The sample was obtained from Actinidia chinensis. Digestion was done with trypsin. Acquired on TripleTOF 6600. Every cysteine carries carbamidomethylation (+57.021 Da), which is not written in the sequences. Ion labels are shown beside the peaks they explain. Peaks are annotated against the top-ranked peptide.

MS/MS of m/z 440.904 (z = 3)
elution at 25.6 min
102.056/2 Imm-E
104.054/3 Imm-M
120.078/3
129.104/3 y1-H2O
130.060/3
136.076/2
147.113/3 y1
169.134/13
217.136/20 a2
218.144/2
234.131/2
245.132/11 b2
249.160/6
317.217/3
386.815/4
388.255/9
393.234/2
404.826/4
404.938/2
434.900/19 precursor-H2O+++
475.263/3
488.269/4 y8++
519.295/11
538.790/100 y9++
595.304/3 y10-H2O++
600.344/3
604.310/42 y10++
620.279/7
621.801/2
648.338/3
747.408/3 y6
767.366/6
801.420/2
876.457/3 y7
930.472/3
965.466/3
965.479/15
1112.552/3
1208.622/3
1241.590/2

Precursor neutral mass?
Result 1319.690 Da; calc: (m/z − 1.00728) × 3.

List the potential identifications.
LMTVERPFAEK
Estimated confidence: 99%

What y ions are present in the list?
y1, y6, y7, y8, y9 and y10.

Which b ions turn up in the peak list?
b2.